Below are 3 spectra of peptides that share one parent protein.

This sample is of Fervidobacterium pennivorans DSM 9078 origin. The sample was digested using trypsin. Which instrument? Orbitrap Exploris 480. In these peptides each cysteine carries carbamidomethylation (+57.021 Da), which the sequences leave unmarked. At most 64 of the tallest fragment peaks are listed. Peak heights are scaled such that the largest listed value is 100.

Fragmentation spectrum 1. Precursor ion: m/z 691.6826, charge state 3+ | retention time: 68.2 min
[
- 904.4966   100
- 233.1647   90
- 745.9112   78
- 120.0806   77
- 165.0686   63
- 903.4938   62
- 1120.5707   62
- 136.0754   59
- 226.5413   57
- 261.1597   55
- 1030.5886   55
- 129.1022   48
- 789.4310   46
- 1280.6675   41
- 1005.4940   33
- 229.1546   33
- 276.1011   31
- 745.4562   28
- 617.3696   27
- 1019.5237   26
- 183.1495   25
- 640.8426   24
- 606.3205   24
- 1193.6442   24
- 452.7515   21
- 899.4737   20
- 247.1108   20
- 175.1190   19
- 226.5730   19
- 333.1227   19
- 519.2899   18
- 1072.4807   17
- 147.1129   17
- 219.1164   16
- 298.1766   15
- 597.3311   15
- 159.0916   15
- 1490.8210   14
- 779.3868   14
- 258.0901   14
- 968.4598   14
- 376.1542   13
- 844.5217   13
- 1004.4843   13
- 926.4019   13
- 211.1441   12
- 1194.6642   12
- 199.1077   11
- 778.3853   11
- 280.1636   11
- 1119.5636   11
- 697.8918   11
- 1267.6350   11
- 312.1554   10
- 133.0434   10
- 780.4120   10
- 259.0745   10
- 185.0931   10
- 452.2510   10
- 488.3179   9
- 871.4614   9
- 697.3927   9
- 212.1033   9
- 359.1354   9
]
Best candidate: M[Oxidation]QGYSPLSYGEVKEIVTR
Certainty: almost certain, 99%
Annotation:
immonium Y	136.0754
y_1	175.1190
b_2-CH4SO	212.1033
b_2-H2O	258.0901
b_2-NH3	259.0745
b_2	276.1011
internal SPL-H2O	280.1636
internal SPL	298.1766
b_3	333.1227
y_4	488.3179
y_10^2	597.3311
y_5	617.3696
y_11^2	640.8426
y_12^2	697.3927
y_12^2 13C	697.8918
y_6	745.4562
y_13^2	745.9112
y_14^2	789.4310
y_7	844.5217
y_16^2	899.4737
y_9	1030.5886
y_10	1193.6442
y_13	1490.8210
Apparently also in the isolation window: IFTDPTVSGPFAK (2+), giving y_1 147.1129, b_2 261.1597, y_5 519.2899, y_6 606.3205, y_9 903.4938, y_11 1119.5636

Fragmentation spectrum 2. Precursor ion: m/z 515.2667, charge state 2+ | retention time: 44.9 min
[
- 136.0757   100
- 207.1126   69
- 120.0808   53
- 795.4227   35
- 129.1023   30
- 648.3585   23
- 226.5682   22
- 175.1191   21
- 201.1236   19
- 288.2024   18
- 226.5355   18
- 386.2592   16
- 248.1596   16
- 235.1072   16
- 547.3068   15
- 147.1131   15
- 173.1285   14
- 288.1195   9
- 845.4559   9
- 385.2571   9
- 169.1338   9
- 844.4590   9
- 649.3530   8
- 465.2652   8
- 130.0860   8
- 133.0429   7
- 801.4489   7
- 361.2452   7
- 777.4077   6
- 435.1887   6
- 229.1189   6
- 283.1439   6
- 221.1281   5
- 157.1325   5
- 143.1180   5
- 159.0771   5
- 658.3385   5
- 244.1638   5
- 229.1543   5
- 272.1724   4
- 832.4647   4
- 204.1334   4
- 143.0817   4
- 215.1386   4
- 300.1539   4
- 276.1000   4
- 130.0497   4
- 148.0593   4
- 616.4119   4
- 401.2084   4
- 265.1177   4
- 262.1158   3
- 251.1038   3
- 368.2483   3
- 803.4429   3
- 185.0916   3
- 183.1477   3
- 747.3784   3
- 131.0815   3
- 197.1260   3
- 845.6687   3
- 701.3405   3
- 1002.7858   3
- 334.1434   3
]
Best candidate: AYFTGEITK
Certainty: almost certain, 99%
Annotation:
immonium F	120.0808
y_1-H2O	129.1023
y_1-NH3	130.0860
internal TG-CO	131.0815
immonium Y	136.0757
y_1	147.1131
internal TG	159.0771
internal IT-H2O	197.1260
a_2	207.1126
internal IT	215.1386
b_2	235.1072
y_2	248.1596
internal TGE	288.1195
internal GEI	300.1539
y_3	361.2452
internal FTGE	435.1887
y_5	547.3068
y_6	648.3585
y_7-H2O	777.4077
y_7	795.4227

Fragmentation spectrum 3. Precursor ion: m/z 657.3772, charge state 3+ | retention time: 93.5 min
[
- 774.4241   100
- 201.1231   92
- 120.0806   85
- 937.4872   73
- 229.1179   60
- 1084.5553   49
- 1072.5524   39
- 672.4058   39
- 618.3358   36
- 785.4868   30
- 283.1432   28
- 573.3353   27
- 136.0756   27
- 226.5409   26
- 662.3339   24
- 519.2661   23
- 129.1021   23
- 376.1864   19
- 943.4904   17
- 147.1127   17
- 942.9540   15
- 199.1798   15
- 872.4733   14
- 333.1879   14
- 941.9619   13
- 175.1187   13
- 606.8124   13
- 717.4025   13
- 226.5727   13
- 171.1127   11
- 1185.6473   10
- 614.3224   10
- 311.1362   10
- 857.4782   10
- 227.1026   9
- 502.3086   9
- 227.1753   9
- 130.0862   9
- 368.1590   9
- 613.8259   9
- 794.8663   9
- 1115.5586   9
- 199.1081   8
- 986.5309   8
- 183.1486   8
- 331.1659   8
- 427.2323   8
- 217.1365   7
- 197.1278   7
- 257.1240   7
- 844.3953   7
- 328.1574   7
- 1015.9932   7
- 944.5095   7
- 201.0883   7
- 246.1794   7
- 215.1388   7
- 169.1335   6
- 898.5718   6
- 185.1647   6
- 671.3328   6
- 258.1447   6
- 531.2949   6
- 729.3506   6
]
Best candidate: KTIGMMPIAEILVANAAVK
Certainty: almost certain, 99%
Annotation:
y_1-H2O	129.1021
y_1-NH3	130.0862
y_1	147.1127
y_2	246.1794
b_5	531.2949
y_6	573.3353
b_6	662.3339
y_7	672.4058
y_8	785.4868
b_8	872.4733
y_9	898.5718
b_10	1072.5524
b_11	1185.6473
Apparently also in the isolation window: DIFYGVVWGTR (2+), giving y_1 175.1187, b_2 229.1179, y_3 333.1879, b_3 376.1864, y_4 519.2661, y_5 618.3358, y_6 717.4025, y_7 774.4241, y_8 937.4872, y_9 1084.5553

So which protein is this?
Pilus retraction protein PilT (Ferpe_0773, H9UBJ7).

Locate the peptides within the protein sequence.
MQGYSPLSYGEVKEIVTR (38-55), KTIGMMPIAEILVANAAVK (271-289), AYFTGEITK (322-330).

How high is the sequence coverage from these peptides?
They account for 46 of the protein's 352 residues (13%).